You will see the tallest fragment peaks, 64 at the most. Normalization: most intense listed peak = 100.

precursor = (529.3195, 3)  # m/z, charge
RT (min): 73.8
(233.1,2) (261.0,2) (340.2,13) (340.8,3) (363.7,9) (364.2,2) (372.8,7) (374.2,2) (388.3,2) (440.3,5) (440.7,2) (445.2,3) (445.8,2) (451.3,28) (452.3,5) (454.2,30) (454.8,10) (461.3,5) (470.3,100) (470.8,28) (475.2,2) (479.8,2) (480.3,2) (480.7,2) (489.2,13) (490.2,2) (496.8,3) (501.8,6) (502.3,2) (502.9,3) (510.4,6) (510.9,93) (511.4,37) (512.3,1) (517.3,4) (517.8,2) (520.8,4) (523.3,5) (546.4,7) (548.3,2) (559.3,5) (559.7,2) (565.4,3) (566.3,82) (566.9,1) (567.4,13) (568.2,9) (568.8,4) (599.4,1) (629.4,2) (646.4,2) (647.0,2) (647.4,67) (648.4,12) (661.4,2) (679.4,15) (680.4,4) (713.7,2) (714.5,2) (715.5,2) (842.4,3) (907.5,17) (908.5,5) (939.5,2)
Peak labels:
* 451.3 = y1
* 566.3 = y2
* 679.4 = y3
* 340.2 = y3 2+
* 842.4 = y4
* 939.5 = y5
* 470.3 = y5 2+
* 520.8 = y6 2+
* 546.4 = b3
* 647.4 = b4
* 372.8 = b5 2+
* 907.5 = b6
* 454.2 = b6 2+
* 510.9 = b7 2+
* 548.3 = y2-H2O
* 629.4 = b4-H2O
* 363.7 = b5-H2O 2+
* 452.3 = y1 iso1
* 648.4 = b4 iso1
* 680.4 = y3 iso1
* 908.5 = b6 iso1
Top candidate: [TMTpro]-AGLTPYLDK[TMTpro] [99%]
Elemental formula: C61[13C]14H122N12[15N]4O20
Monoisotopic mass: 1584.9372 Da
Cleavages seen: 6 of 8
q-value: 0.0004
Order not fixed by the main ion series: A1-L3

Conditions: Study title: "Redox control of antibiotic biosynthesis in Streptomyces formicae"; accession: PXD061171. This sample is of Streptomyces formicae origin. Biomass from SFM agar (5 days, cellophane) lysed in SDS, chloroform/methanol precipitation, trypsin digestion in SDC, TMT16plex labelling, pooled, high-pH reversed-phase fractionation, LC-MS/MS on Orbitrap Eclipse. Experimental condition: material: whole-cell biomass; medium: SFM agar; time: 5 days growth. The peptides come from proteins digested with trypsin. Instrument: Orbitrap Eclipse, CID. MS2 resolution: low (0.5 m/z tolerance).